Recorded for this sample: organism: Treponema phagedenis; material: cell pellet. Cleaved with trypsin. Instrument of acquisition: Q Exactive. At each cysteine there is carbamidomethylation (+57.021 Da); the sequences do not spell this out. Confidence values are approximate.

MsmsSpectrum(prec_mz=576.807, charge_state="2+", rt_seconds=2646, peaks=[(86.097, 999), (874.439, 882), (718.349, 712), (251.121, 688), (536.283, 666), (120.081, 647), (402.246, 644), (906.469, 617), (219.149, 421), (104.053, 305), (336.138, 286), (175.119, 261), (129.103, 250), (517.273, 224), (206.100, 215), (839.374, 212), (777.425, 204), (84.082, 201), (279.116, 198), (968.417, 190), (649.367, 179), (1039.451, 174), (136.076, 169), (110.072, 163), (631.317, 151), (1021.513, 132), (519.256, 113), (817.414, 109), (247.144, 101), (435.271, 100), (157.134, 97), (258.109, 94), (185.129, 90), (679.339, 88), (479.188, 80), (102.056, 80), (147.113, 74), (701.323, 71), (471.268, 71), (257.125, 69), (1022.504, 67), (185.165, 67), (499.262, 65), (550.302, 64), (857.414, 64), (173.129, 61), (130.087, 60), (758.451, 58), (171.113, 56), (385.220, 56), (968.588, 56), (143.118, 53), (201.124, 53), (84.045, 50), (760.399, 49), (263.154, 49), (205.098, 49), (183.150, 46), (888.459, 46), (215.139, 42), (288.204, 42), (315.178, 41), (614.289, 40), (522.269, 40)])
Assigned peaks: 175.119 y1, 536.283 y4, 649.367 y5, 777.425 y6, 906.469 y7, 247.144 b2, 519.256 y4-NH3, 760.399 y6-NH3, 888.459 y7-H2O, 219.149 a2, 84.045 Imm-E-H2O, 86.097 Imm-L/I, 102.056 Imm-E, 120.081 Imm-F, 136.076 Imm-Y
Top hit: FVEQIPTYR, probability 99%
PTMs: none
Monoisotopic mass: 1151.5975 Da
Share of listed intensity explained: 37%
Residues the ladder does not order: F1-V2, P6-Y8